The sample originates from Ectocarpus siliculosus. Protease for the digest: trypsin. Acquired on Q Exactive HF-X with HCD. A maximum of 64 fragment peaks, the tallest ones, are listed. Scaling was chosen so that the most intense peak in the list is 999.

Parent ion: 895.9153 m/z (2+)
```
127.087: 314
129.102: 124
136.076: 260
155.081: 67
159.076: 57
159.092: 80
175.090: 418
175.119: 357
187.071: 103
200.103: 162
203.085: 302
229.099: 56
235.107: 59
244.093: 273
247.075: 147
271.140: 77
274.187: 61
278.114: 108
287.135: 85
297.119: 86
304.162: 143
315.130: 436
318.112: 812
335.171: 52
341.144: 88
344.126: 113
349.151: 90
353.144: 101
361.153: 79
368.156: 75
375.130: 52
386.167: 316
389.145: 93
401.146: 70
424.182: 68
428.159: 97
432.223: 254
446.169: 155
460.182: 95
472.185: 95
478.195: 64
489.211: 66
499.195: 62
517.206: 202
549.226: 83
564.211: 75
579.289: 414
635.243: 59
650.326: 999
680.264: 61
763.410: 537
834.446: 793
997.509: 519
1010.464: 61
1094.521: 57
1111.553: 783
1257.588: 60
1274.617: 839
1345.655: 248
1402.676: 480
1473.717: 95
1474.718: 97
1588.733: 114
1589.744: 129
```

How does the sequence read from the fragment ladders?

For precursor m/z 895.9153 and charge 2+: neutral mass 1789.816 Da.

y ladder (C-terminus first), start = water + proton (19.018):
y1 175.119: +156.101 = R
y2 304.162: +129.043 = E
y3 432.223: +128.061 = Q
y4 579.289: +147.066 = F
y5 650.326: +71.037 = A
y6 763.410: +113.084 = L/I
y7 834.446: +71.036 = A
y8 997.509: +163.063 = Y
y9 1111.553: +114.044 = N
y10 1274.617: +163.064 = Y
y11 1345.655: +71.038 = A
y12 1402.676: +57.021 = G
y13 1473.717: +71.041 = A
y14 1588.733: +115.016 = D
Subtract the last y ion from the whole peptide (MH+): 202.09 = a mass that would fit A + M, or T + T

The b series is read from the N-terminus and starts from a proton (1.007):
b2 203.085: +202.078 = a mass that would fit A + M, or D + S, or T + T
b3 318.112: +115.027 = D
b4 389.145: +71.033 = A
b5 446.169: +57.024 = G
b6 517.206: +71.037 = A
b7 680.264: +163.058 = Y

Combined: [202.078 Da]DAGAYNYALAFQER. These steps give only the mass of each gap. Mass does not tell L from I, so L stands for either.

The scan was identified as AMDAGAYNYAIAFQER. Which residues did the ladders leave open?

- AM: calculated 202.078, observed 202.078
Peptide mass: 1789.809 Da (calculated).

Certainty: 99%
Fragment assignments: 136.076 (imm. Y); 159.076 (DA-CO internal); 175.090 (a2); 175.119 (y1); 187.071 (DA internal); 200.103 (AGA internal); 203.085 (b2); 235.107 (AY internal); 244.093 (DAG internal); 247.075 (MD internal); 278.114 (YN internal); 287.135 (y2-NH3); 304.162 (y2); 315.130 (DAGA internal); 318.112 (b3); 349.151 (AYN internal); 361.153 (a4); 389.145 (b4); 428.159 (b5-H2O); 432.223 (y3); 446.169 (b5); 489.211 (a6); 499.195 (b6-H2O); 517.206 (b6); 579.289 (y4); 650.326 (y5); 680.264 (b7); 763.410 (y6); 834.446 (y7); 997.509 (y8); 1094.521 (y9-NH3); 1111.553 (y9); 1257.588 (y10-NH3); 1274.617 (y10); 1345.655 (y11); 1402.676 (y12); 1473.717 (y13); 1474.718 (y13 M+1); 1588.733 (y14); 1589.744 (y14 M+1)